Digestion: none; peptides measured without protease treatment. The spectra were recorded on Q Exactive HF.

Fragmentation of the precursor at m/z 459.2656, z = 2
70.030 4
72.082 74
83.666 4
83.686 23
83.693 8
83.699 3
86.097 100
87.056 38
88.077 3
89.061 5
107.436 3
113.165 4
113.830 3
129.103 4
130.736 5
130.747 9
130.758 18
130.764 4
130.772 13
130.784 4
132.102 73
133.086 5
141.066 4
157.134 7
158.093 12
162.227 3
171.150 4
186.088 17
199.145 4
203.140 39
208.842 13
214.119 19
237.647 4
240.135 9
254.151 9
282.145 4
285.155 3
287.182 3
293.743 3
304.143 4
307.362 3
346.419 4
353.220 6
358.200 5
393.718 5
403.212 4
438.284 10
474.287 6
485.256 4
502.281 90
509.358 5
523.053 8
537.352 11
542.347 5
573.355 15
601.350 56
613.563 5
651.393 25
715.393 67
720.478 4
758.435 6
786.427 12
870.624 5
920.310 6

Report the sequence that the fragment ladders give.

Charge 2+ and m/z 459.2656 put the neutral mass of the precursor at 916.517 Da.

b series, reading in from the N-terminus, initial value a proton (1.007):
b2 304.143: +303.136 = a gap that could be M(+15.99) + R
b3 403.212: +99.069 = V
b4 502.281: +99.069 = V
b5 601.350: +99.069 = V
b6 715.393: +114.043 = N
b7 786.427: +71.034 = A
What is left from the last b ion to MH+ less water: 113.09 = L/I

These steps get as far as [gap 303.136]VVVNAL, leaving the gaps open. Read L as L or I.

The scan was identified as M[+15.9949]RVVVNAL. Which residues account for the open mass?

M[+15.9949]R accounts for the 303.136 gap (calc. 303.137).
Whole peptide: calculated 916.516 Da, measured 916.517.

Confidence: almost certain, 99%
Assignments: immonium V (72.082) | immonium L/I (86.097) | immonium N (87.056) | y1 (132.102) | int(NA-CO) (158.093) | int(VV-CO) (171.150) | int(NA) (186.088) | int(VV) (199.145) | y2 (203.140) | int(VN) (214.119) | int(VNA) (285.155) | b2 (304.143) | b6(2+) (358.200) | b7(2+) (393.718) | b3 (403.212) | b4-CH4SO (438.284) | a4 (474.287) | b4-NH3 (485.256) | b4 (502.281) | b5-CH4SO (537.352) | a5 (573.355) | b5 (601.350) | b6-CH4SO (651.393) | b6 (715.393) | a7 (758.435) | b7 (786.427)